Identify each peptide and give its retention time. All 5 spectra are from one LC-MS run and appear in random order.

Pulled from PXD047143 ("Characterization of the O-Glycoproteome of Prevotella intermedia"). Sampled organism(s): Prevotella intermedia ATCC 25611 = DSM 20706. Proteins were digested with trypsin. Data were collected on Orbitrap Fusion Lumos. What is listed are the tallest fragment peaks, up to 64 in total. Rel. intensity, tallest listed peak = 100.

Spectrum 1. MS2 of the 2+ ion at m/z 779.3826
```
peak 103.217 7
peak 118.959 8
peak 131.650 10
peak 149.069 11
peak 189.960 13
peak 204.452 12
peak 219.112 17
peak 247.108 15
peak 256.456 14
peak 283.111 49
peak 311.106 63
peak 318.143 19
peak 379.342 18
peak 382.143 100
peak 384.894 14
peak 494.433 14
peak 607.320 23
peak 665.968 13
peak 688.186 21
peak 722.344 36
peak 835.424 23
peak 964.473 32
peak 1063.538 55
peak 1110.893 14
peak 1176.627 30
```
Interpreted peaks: y_5 (607.320), y_6 +N[Deamidated] (722.344), y_7 +I (835.424), y_8 +E (964.473), y_9 +V (1063.538), y_10 +I (1176.627), b_2 +M[Oxidation]Y (311.106), b_3 +A (382.143), b_2-CH4SO (247.108), b_3-CH4SO (318.143), a_2 (283.111)
Ranking: {"M[Oxidation]YAIVEIN[Deamidated]GQQFK": 0.99}
tR = 42.3 min

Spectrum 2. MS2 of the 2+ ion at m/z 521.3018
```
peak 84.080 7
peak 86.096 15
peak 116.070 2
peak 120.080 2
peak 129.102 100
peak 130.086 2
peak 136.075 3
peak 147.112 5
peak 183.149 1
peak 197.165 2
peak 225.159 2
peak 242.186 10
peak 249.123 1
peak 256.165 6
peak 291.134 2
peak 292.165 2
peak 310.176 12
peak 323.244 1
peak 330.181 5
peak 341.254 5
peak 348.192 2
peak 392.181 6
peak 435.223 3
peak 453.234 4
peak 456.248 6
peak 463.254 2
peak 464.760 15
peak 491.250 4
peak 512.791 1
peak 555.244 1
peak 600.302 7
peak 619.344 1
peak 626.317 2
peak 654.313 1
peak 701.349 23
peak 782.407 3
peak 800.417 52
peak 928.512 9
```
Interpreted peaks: y_1 +K (147.112), y_2 +Y (310.176), y_3 +E[Methyl] (453.234), y_4 +F (600.302), y_5 +T (701.349), y_6 +V (800.417), y_7 +K (928.512), y_7++ (464.760), b_2 +IK (242.186), b_3 +V (341.254), y_1-H2O (129.102), y_1-NH3 (130.086), y_2-H2O (292.165), y_3-H2O (435.223), y_6-H2O (782.407), y_7-NH3++ (456.248), b_2-NH3 (225.159), b_3-H2O (323.244), parent-NH3++ (512.791), int(TF) (249.123), int(FE[Methyl]) (291.134), int(VTF-H2O) (330.181), int(VTF) (348.192), int(TFE[Methyl]) (392.181), int(VTFE[Methyl]) (491.250), int(TFE[Methyl]Y) (555.244), K-NH3 immonium (84.080), L/I immonium (86.096), F immonium (120.080), Y immonium (136.075)
Ranking: {"IKVTFE[Methyl]YK": 0.90}
tR = 30.8 min

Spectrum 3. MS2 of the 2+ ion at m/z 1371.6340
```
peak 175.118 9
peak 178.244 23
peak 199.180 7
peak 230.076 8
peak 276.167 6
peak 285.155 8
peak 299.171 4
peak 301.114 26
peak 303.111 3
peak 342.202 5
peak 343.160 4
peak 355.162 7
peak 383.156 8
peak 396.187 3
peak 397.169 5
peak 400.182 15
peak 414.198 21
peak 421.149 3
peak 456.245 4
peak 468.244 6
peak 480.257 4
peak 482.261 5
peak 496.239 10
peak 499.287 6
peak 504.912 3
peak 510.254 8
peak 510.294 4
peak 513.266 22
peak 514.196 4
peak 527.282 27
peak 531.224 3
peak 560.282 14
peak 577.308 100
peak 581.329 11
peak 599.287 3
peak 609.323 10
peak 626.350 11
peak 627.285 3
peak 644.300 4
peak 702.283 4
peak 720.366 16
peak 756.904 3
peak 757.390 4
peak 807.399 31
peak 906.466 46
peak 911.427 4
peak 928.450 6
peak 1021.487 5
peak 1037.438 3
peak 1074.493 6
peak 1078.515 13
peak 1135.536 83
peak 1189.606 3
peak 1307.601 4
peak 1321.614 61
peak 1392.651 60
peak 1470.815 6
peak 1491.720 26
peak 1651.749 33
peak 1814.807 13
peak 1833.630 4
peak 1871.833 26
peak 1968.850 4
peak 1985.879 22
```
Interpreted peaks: y_1 +R (175.118), y_2 +T (276.167), y_4 +GF (480.257), y_5 +P (577.308), y_6 +E[Methyl] (720.366), y_7 +S (807.399), y_8 +V (906.466), y_9 +D (1021.487), y_10 +G (1078.515), y_11 +G (1135.536), y_12 +W (1321.614), y_13 +A (1392.651), y_14 +V (1491.720), y_15 +C[Carbamidomethyl] (1651.749), y_16 +Y (1814.807), y_17 +G (1871.833), y_18 +N (1985.879), b_3 +IID (342.202), b_4 +N (456.245), b_5 +A (527.282), b_6 +V (626.350), b_7 +M (757.390), b_9 +NG (928.450), y_5-NH3 (560.282), y_18-NH3 (1968.850), b_5-NH3 (510.254), b_6-NH3 (609.323), b_9-NH3 (911.427), b_10-NH3 (1074.493), a_2 (199.180), a_5 (499.287), int(DN) (230.076), int(NAV) (285.155), int(DNA) (301.114), int(MNG) (303.111), int(IDN) (343.160), int(DNAV) (400.182), int(IDNA) (414.198)
Ranking: {"IIDNAVMNGYC[Carbamidomethyl]VAWGGDVSE[Methyl]PGFTR": 0.90}
tR = 52.8 min

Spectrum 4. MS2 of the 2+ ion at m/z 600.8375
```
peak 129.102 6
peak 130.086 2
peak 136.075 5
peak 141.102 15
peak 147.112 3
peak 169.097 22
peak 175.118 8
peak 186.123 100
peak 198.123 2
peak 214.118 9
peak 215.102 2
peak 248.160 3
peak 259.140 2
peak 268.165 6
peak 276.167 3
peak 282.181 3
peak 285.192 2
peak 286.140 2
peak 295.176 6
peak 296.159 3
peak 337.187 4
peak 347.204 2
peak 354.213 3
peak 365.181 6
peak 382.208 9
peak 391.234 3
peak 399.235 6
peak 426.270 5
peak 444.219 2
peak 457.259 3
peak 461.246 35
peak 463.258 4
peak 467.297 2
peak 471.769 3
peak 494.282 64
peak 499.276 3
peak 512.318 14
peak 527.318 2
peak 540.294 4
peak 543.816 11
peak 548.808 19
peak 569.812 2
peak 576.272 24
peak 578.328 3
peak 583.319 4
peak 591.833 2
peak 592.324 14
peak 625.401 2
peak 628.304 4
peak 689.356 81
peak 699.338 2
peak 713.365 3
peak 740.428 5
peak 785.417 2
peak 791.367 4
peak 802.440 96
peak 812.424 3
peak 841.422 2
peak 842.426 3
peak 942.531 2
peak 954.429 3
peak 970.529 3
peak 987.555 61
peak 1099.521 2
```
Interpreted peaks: y_1 +R (175.118), y_2 +T (276.167), y_3 +A (347.204), y_4 +N (461.246), y_5 +D (576.272), y_6 +I (689.356), y_7 +I (802.440), y_8 +K[Carbamidomethyl] (987.555), y_8++ (494.282), y_9++ +V (543.816), b_2 +NV (214.118), b_3 +K[Carbamidomethyl] (399.235), b_4 +I (512.318), b_5 +I (625.401), b_6 +D (740.428), b_8++ +NA (463.258), y_2-NH3 (259.140), y_4-NH3 (444.219), y_7-NH3 (785.417), y_8-NH3 (970.529), b_3-NH3 (382.208), a_2 (186.123), parent-H2O++ (591.833), parent-NH3++ (592.324), int(VK[Carbamidomethyl]) (285.192), int(K[Carbamidomethyl]IID) (527.318)
Ranking: {"NVK[Carbamidomethyl]IIDNATR": 0.90}
tR = 24.0 min

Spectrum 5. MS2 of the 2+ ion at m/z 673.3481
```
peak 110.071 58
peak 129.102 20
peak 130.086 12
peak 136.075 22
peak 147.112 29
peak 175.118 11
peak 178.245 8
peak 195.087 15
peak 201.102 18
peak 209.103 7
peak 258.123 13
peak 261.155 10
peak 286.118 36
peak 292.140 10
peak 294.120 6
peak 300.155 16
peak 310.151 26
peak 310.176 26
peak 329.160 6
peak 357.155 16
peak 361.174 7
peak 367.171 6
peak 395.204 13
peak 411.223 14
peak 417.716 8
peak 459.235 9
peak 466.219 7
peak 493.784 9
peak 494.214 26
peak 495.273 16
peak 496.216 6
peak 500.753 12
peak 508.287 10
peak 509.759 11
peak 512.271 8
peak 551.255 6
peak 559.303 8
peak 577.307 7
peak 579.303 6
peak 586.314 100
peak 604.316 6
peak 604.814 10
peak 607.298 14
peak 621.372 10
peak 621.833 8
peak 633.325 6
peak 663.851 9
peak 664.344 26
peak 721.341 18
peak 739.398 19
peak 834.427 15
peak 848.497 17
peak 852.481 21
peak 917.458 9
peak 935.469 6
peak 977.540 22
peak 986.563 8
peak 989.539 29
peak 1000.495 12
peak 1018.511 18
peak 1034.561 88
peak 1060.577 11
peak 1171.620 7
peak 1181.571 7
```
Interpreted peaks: y_1 +K (147.112), y_2 +Y (310.176), y_3 +T (411.223), y_4 +T (512.271), y_6 +NL (739.398), y_7 +L (852.481), y_8 +H (989.539), y_8++ (495.273), y_9 +A (1060.577), y_10++ +G (559.303), b_2 +[Acetyl]-WG (286.118), b_3 +A (357.155), b_4 +H (494.214), b_5 +L (607.298), b_6 +N (721.341), b_6++ (361.174), b_7 +L (834.427), b_7++ (417.716), b_8 +T (935.469), y_1-H2O (129.102), y_1-NH3 (130.086), b_8-H2O (917.458), b_8-H2O++ (459.235), b_9-H2O (1018.511), b_9-H2O++ (509.759), b_10-H2O (1181.571), a_1 (201.102), a_2 (258.123), a_3 (329.160), a_4 (466.219), a_5 (579.303), parent-H2O++ (664.344), int(AH) (209.103), H immonium (110.071), Y immonium (136.075)
Ranking: {"[Acetyl]-WGAHLNLTTYK": 0.90}
tR = 32.6 min